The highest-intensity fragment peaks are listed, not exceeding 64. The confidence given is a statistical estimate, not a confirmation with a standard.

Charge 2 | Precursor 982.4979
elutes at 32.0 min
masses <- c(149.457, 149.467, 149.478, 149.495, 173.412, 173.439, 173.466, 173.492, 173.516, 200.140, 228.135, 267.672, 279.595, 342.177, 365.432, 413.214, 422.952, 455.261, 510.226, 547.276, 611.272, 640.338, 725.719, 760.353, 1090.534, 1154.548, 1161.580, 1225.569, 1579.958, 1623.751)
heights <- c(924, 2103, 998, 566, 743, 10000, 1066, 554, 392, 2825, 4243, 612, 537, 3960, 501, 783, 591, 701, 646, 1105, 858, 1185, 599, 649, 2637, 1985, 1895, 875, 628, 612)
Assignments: 510.226 = y4; 611.272 = y5; 1154.548 = y10; 1225.569 = y11; 228.135 = b2; 342.177 = b3; 455.261 = b4; 640.338 = b6; 547.276 = y5-CH4SO; 1161.580 = y11-CH4SO; 200.140 = a2; 413.214 = internal NINA
Ranking:
1. NININAVAPGFIETDM(ox)TK | high, 90%
Modified residues: oxidation on M16
Elemental formula: C85H138N22O29S
Matched intensity: 46%
Bond coverage: 8 of 17
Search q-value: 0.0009
Observed mass: 1962.981 Da

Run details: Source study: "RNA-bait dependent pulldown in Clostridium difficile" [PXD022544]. Sample source (organism): Clostridioides difficile 630. Conditions of this sample: strain: 630; material: cell lysate; extract: RNA-bait pull-down eluate (streptavidin beads). The peptides result from digestion with trypsin. Instrument and fragmentation method: Orbitrap Fusion, HCD.